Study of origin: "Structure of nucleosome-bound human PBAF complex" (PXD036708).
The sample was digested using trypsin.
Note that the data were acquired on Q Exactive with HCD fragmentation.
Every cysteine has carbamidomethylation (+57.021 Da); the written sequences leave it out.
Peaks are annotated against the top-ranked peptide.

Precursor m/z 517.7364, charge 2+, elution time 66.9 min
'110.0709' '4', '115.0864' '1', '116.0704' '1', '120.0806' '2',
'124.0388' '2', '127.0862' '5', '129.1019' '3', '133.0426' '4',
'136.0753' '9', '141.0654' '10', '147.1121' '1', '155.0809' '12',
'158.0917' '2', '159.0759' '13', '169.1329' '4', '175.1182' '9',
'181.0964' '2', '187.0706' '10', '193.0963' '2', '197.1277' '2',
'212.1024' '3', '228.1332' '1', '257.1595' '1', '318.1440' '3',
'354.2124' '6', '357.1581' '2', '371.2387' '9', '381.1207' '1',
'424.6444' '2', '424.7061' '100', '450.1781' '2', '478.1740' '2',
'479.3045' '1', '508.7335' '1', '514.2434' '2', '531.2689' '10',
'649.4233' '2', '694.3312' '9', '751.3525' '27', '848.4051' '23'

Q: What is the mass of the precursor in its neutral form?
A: Taking the proton mass 1.00728 off the m/z and then multiplying by 2 gives 1033.458 Da.

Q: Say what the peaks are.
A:
* 175.1182 = y(1)
* 371.2387 = y(3)
* 531.2689 = y(4)
* 694.3312 = y(5)
* 751.3525 = y(6)
* 848.4051 = y(7)
* 424.7061 = y(7)++
* 187.0706 = b(2)
* 158.0917 = y(1)-NH3
* 257.1595 = y(2)-NH3
* 354.2124 = y(3)-NH3
* 514.2434 = y(4)-NH3
* 159.0759 = a(2)
* 508.7335 = precursor-H2O++
* 127.0862 = internal PG-CO
* 155.0809 = internal PG
* 169.1329 = internal PV-CO
* 197.1277 = internal PV
* 318.1440 = internal PGY
* 357.1581 = internal CPV
* 381.1207 = internal GYC
* 478.1740 = internal PGYC
* 133.0426 = immonium C(cam)
* 136.0753 = immonium Y

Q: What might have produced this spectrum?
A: GEPGYCPVR (confident)

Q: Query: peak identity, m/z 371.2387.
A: m/z 371.2387 corresponds to y(3), i.e. the last 3 residues (PVR), charge 1+.